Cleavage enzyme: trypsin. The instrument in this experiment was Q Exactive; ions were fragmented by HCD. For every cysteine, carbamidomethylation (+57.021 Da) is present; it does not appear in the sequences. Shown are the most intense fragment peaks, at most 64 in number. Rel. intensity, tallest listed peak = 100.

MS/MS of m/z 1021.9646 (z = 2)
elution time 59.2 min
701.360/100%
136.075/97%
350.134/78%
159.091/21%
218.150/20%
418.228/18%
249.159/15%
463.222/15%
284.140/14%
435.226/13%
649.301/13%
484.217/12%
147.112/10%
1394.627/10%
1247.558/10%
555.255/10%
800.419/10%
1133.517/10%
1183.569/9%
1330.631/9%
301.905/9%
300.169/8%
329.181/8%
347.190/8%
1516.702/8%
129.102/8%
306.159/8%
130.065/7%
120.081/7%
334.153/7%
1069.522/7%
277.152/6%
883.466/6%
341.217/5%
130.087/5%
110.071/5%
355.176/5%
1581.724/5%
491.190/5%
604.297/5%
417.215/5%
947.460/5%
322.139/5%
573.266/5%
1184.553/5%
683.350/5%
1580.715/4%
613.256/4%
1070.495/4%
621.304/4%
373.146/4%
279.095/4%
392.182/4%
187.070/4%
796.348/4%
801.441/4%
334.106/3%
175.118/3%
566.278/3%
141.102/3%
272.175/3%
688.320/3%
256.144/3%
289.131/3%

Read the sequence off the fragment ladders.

For the precursor at m/z 1021.9646 in charge state 2+, the neutral mass is 2041.915 Da.

The y series goes from the C-terminus, and its starting value is water plus a proton (19.018):
y1 147.112: +128.094 = K
y2 218.150: +71.038 = A
y3 347.190: +129.040 = E
y4 418.228: +71.038 = A
y5 604.297: +186.069 = W
y6 701.360: +97.063 = P
y7 800.419: +99.059 = V
y8 947.460: +147.041 = M(+15.99)
y10 1133.517: +186.057 = maybe A + D, or E + G; order not shown
y11 1247.558: +114.041 = N
y12 1394.627: +147.069 = F
y13 1580.715: +186.088 = W
Spacing between the final y ion and MH+: 462.21 = a gap, not read here

b ladder, read from the N-terminal end, beginning with a proton (1.007):
b? 187.070: +186.063 = maybe W, or A + D, or E + G; order not shown
b? 350.134: +163.064 = Y
b? 463.222: +113.088 = L/I
b? 649.301: +186.079 = W

Sequence with mass gaps: (186.063 Da)YLWFN(186.057 Da)M[+15.9949]VPWAEAK. Leu and Ile weigh the same, so both are written L.

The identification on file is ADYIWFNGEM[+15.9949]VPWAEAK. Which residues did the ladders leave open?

Gap 186.063 -> AD (186.064)
Gap 186.057 -> GE (186.064)
Total: 2041.924 Da calculated, 2041.915 Da from the precursor.

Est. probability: 90%
Annotation:
y1 147.112
y2 218.150
y3 347.190
y4 418.228
y5 604.297
y6 701.360
y7 800.419
y8 947.460
y10 1133.517
y11 1247.558
y12 1394.627
y13 1580.715
b2 187.070
b3 350.134
b4 463.222
b5 649.301
b6 796.348
y1-H2O 129.102
y1-NH3 130.087
y3-H2O 329.181
y6-H2O 683.350
y8-CH4SO 883.466
y10-CH4SO 1069.522
y11-CH4SO 1183.569
y12-CH4SO 1330.631
a3 322.139
a5 621.304
internal YI-CO 249.159
internal PW-CO 256.144
internal IW-CO 272.175
internal YI 277.152
internal DY 279.095
internal PW 284.140
internal IW 300.169
internal WF-CO 306.159
internal GEM[+15.9949] 334.106
internal WF 334.153
internal PWA 355.176
internal DYI 392.182
internal PWAE 484.217
internal PWAEA 555.255
Imm-F 120.081
Imm-Y 136.075
Imm-W 159.091
y13 isotope 1581.724